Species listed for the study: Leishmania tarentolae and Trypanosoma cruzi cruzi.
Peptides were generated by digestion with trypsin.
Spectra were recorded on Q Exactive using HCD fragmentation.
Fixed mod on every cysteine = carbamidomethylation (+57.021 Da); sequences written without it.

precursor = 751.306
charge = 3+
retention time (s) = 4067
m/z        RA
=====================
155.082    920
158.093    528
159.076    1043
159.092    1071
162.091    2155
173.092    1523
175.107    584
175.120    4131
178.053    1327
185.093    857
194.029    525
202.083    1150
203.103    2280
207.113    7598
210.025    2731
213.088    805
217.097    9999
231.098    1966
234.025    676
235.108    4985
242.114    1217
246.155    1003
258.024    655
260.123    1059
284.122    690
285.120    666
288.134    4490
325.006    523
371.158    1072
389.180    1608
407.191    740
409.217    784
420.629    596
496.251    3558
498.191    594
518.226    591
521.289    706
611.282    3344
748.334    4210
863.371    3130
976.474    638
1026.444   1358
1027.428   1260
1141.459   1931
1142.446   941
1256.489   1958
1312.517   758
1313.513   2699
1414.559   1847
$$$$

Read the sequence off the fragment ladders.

The neutral mass is 2250.896 Da for the 3+ precursor at m/z 751.306.

y series (read from the C-terminus; start 19.018, water plus a proton):
y1 175.120: +156.102 = R
y2 246.155: +71.035 = A
y3 409.217: +163.062 = Y
y4 496.251: +87.034 = S
y5 611.282: +115.031 = D
y6 748.334: +137.052 = H
y7 863.371: +115.037 = D
y8 1026.444: +163.073 = Y
y9 1141.459: +115.015 = D
y10 1256.489: +115.030 = tentatively D
y11 1313.513: +57.024 = G
y12 1414.559: +101.046 = T
Intact peptide (MH+) less the final y ion: 837.34 = an unassigned stretch

With a proton (1.007) as the starting point, the b ladder from the N-terminus reads:
b2 235.108: +234.101 = tentatively A + Y, or F + S, or H + P, order unknown
b4 407.191: +172.083 = tentatively A + T, order unknown

Across the two ladders, b 407.191 to the complement of y 1414.559: 431.16 = an unassigned stretch

These singly charged ions give only part of the sequence: (234.101 Da)(172.083 Da)(431.16 Da)TG(115.030 Da)DYDHDSYAR.

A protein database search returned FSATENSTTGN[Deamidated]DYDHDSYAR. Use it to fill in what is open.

234.101 Da is FS, whose residues add up to 234.100.
172.083 Da is AT, whose residues add up to 172.085.
431.16 Da is ENST, whose residues add up to 431.165.
115.030 Da is N[Deamidated], whose residues add up to 115.027.
The peptide's calculated mass is 2250.894 Da.

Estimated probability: 95%
Interpreted peaks: 155.08 AT-H2O internal | 158.09 y1-NH3 | 159.08 SA internal | 173.09 AT internal | 175.11 TT-CO internal | 175.12 y1 | 185.09 TT-H2O internal | 202.08 NS internal | 203.10 TT internal | 207.11 a2 | 213.09 TE-H2O internal | 217.10 b2-H2O | 231.10 TE internal | 235.11 b2 | 242.11 SAT-H2O internal | 246.16 y2 | 260.12 SAT internal | 288.13 b3-H2O | 389.18 b4-H2O | 407.19 b4 | 409.22 y3 | 496.25 y4 | 518.23 b5-H2O | 611.28 y5 | 748.33 y6 | 863.37 y7 | 1026.44 y8 | 1141.46 y9 | 1256.49 y10 | 1313.51 y11 | 1414.56 y12